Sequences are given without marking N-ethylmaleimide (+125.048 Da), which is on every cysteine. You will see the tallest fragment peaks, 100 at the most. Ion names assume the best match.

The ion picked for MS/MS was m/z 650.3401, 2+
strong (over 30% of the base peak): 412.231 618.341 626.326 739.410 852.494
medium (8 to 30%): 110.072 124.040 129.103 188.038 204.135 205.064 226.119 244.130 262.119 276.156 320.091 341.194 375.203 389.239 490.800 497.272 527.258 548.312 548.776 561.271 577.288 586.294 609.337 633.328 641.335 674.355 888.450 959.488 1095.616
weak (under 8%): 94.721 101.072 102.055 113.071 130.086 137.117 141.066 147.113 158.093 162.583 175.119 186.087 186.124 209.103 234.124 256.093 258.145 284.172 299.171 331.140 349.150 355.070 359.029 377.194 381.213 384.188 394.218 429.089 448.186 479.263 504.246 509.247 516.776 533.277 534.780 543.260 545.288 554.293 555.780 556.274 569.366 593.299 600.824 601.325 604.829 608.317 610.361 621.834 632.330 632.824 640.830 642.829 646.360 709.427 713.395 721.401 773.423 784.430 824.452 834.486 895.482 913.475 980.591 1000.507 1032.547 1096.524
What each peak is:
ion	m/z
y1 +K	147.113
y2 +G	204.135
y3 +H	341.194
y4 +A	412.231
y5 +D	527.258
y6 +V	626.326
y7 +I	739.410
y8 +L	852.494
y9 +K	980.591
y9++	490.800
y10 +D	1095.616
y10++	548.312
y11++ +M[Oxidation]	621.834
b2 +GM[Oxidation]	205.064
b3 +D	320.091
b4 +K	448.186
b5 +L	561.271
b6 +I	674.355
b7 +V	773.423
b8 +D	888.450
b9 +A	959.488
b10++ +H	548.776
b11++ +G	577.288
y1-H2O	129.103
y1-NH3	130.086
y2-H2O	186.124
y4-H2O	394.218
y5-H2O	509.247
y6-H2O	608.317
y7-H2O	721.401
y8-H2O	834.486
b2-CH4SO	141.066
b3-CH4SO	256.093
b4-CH4SO	384.188
b5-CH4SO	497.272
b5-H2O	543.260
b6-CH4SO	610.361
b7-CH4SO	709.427
b8-CH4SO	824.452
b10-CH4SO	1032.547
a5	533.277
a6	646.360
parent-CH4SO++	618.341
parent-H2O++	641.335
int AH	209.103
int DK	244.130
int M[Oxidation]DKL	504.246
imm(H)	110.072
Candidate: GM[Oxidation]DKLIVDAHGK
Probability: 99%
Precursor error: +0.3 ppm; Intensity explained: 74%; Cleavages seen: 11 of 11
Looks chimeric with: LGQSEATSLQHK, charge 2, m/z 649.84; its peaks: y2 284.172, b3 299.171, y6 713.395, y7 784.430, y8 913.475, y9 1000.507

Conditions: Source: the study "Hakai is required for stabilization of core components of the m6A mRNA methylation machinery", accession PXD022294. Sample source (organism): Drosophila melanogaster. Conditions of this sample: strain: S2R+; material: cells; silac mix: Hakai knockdown (heavy) vs lacZ control knockdown (light), forward. Protease used: trypsin. The instrument was Q Exactive Plus, and the fragmentation method was HCD.